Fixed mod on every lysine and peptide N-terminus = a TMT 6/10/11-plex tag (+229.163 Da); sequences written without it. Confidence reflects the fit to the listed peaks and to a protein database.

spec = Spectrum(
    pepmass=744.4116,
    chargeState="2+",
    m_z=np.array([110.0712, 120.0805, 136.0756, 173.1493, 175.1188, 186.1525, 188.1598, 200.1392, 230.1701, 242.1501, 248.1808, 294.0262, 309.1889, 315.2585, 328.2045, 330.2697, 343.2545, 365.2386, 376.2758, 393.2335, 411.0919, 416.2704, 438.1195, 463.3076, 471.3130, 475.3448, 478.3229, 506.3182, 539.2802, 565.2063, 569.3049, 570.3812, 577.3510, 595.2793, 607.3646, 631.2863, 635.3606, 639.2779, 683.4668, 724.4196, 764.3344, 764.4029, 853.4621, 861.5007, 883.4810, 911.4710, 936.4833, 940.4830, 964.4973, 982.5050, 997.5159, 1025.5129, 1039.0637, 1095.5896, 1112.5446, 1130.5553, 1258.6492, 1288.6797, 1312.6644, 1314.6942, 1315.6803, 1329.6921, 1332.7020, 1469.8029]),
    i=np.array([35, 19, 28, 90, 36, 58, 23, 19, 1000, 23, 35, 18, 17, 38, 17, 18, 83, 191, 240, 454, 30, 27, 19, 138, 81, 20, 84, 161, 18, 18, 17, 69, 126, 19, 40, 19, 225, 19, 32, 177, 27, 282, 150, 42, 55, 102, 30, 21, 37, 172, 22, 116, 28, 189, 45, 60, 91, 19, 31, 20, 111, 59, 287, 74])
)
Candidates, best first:
1. YIEEFNSK [99%]
Modifications: only the fixed ones
Molecular formula: C63[13C]8H108N12[15N]2O20
Monoisotopic mass: 1486.8073 Da
Precursor mass error: +0.9 ppm
Bonds covered: 7 of 7
Fragment matches:
230.1701: tag ion
393.2335: b1+
764.4029: b4+
376.2758: y1+
635.3606: b3+
365.2386: a1+
1095.5896: y7+
724.4196: y4+
982.5050: y6+
506.3182: b2+
853.4621: y5+
463.3076: y2+
577.3510: y3+
1025.5129: b6+
911.4710: b5+
478.3229: a2+
883.4810: a5+
1112.5446: b7+
607.3646: a3+
964.4973: y6-H2O+
136.0756: Imm-Y
997.5159: a6+
120.0805: Imm-F

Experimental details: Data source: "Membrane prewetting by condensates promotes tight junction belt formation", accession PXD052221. The sample is from Canis lupus familiaris. Conditions of this sample: strain: MDCK-II. The protein sample was treated with trypsin for digestion. Acquisition instrument: Orbitrap Fusion Lumos.